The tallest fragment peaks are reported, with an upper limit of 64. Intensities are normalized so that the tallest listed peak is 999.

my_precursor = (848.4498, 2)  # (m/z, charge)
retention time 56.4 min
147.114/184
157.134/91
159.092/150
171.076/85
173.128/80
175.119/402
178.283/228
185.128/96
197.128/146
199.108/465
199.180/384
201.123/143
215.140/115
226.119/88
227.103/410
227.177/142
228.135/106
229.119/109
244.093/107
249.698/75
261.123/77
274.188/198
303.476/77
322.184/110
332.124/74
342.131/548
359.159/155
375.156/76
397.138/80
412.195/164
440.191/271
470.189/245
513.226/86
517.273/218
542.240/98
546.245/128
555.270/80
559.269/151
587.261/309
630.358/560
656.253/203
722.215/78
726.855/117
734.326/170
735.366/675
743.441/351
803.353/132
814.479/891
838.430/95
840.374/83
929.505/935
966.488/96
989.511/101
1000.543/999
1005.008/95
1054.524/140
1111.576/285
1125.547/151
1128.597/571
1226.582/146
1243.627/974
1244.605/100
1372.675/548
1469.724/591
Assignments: [(175.119, "y1"), (199.180, "a2"), (227.177, "b2"), (274.188, "y2"), (517.273, "y4"), (630.358, "y5"), (656.253, "internal PDDQAE"), (726.855, "y13-NH3²⁺"), (735.366, "y13²⁺"), (743.441, "y6"), (814.479, "y7"), (1372.675, "y12"), (1469.724, "y13")]
Candidate sequences: {"LLPDDQAEALLNEVR": "secure, 99%"}
Monoisotopic mass: 1694.8839 Da
Mass error: +0.7 ppm

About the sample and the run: The sample: organism: Pseudodiploria strigosa; material: coral nubbin (tissue with skeleton). Enzymatic digestion was performed using trypsin. MS instrument: Orbitrap Fusion Lumos.